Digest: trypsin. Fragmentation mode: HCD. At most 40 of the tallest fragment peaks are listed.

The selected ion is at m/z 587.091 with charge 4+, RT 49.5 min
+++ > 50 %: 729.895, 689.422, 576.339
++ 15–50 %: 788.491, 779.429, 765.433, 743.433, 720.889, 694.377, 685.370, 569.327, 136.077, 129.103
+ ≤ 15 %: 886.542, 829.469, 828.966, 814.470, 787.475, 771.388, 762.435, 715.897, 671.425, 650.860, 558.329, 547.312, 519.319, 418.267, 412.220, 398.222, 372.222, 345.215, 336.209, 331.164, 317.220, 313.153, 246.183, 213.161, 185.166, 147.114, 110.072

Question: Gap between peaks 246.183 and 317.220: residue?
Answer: That is a gap of 71.037, so it matches alanine (A) (residue mass 71.037).

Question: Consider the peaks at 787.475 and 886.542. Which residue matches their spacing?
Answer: For a gap of 99.067, the match is valine (V), with residue mass 99.068.

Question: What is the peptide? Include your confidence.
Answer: KVLEFAVVHNYSAVVLGTTAVK
Confidence: 0.99

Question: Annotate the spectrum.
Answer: y1+ (147.114), y2+ (246.183), y3+ (317.220), y4+ (418.267), y5+ (519.319), y6+ (576.339), y7+ (689.422), y7++ (345.215), y8+ (788.491), y16++ (829.469), b7+ (787.475), b8+ (886.542), b10++ (569.327), b11++ (650.860), b12++ (694.377), b13++ (729.895), b14++ (779.429), b15++ (828.966), y1-H2O+ (129.103), y6-H2O+ (558.329), y7-H2O++ (336.209), b12-H2O++ (685.370), b13-H2O++ (720.889), internal VL-CO (185.166), internal VL (213.161), internal GTTA (331.164), immonium H (110.072), immonium Y (136.077)

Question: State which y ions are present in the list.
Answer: y1, y2, y3, y4, y5, y6, y7, y8 and y16.

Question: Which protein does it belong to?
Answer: N-acetylaspartate synthetase (NAT8L, Q8N9F0), residues 231 to 252.